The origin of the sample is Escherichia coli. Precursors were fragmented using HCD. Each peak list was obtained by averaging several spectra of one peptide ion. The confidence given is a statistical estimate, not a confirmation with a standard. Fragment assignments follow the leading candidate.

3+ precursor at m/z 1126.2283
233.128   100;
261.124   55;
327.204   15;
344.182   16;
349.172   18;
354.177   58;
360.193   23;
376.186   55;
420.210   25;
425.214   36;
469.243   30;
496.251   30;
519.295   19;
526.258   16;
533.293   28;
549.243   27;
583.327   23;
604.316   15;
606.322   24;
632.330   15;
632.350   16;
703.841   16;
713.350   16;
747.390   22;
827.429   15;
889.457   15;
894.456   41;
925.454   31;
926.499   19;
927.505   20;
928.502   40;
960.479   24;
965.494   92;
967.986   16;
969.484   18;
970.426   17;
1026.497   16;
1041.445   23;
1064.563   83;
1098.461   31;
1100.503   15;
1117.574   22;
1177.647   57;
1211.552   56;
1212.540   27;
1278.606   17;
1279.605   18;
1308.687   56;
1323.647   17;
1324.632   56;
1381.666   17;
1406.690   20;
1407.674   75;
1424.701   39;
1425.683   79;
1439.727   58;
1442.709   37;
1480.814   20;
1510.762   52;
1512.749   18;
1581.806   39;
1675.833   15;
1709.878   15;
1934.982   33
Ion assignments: [(349.172, "y3"), (420.210, "y4"), (533.293, "y5"), (747.390, "y7"), (894.456, "y8"), (965.494, "y9"), (1064.563, "y10"), (1177.647, "y11"), (1308.687, "y12"), (1439.727, "y13"), (1510.762, "y14"), (1581.806, "y15"), (1934.982, "y18"), (967.986, "y18(2+)"), (1442.709, "b13"), (969.484, "b18(2+)"), (1041.445, "b9-17"), (1098.461, "b10-17"), (549.243, "b10-18(2+)"), (1211.552, "b11-17"), (1323.647, "b12-18"), (1324.632, "b12-17"), (1424.701, "b13-18"), (1425.683, "b13-17"), (713.350, "b13-17(2+)"), (925.454, "b17-17(2+)"), (960.479, "b18-18(2+)"), (1026.497, "b19-17(2+)"), (354.177, "internal-PQQ"), (425.214, "internal-PQQA"), (496.251, "internal-PQQAA"), (1212.540, "b11-17 13C")]
Proposed sequence: QPFYGEHQAGILTPQQAAMMLVAFDVLASDK, probability 99%
PTMs: none; Intensity explained: 60%; Cleavages seen: 13 of 30; Source protein: Deferrochelatase (efeB, P31545); Residues: 54-84; Order taken from the database: Q1-T13, P14-Q16, D25-V26, S29-K31